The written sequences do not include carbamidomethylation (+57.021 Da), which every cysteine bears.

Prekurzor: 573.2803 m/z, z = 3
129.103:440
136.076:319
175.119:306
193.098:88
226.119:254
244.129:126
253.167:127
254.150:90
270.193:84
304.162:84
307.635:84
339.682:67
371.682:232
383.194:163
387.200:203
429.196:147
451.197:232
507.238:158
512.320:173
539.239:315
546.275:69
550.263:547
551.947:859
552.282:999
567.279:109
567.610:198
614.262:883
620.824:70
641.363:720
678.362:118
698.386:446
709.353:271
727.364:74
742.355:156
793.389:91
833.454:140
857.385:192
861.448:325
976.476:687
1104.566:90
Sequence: LRELEGYDKYM[Oxidation]ER - 0.99
Modifications: oxidation on M11; Monoisotopic mass: 1716.8141 Da; Precursor error: +2.9 ppm; Intensity explained: 86%; Organism: Homo sapiens; Observed mass: 1716.819 Da; Order not fixed by the main ion series: L1-R2, E3-L4
Annotated peaks: [(136.076, "imm(Y)"), (175.119, "y1+"), (244.129, "int DK"), (253.167, "b2-NH3+"), (270.193, "b2+"), (304.162, "y2+"), (307.635, "y4++"), (339.682, "y5-CH4SO++"), (371.682, "y5++"), (387.200, "y3-CH4SO+"), (429.196, "y6++"), (451.197, "y3+"), (507.238, "y8-CH4SO++"), (512.320, "b4+"), (539.239, "y8++"), (550.263, "y4-CH4SO+"), (551.947, "precursor-CH4SO+++"), (552.282, "precursor-CH4SO+++ isotope"), (567.279, "precursor-H2O+++"), (567.610, "precursor-NH3+++"), (614.262, "y4+"), (641.363, "b5+"), (678.362, "y5-CH4SO+"), (698.386, "b6+"), (742.355, "y5+"), (793.389, "y6-CH4SO+"), (833.454, "a7+"), (857.385, "y6+"), (861.448, "b7+"), (976.476, "b8+"), (1104.566, "b9+")]

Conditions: Sample source (organism): Homo sapiens. Enzymatic digestion was performed using trypsin. Precursors were fragmented using HCD.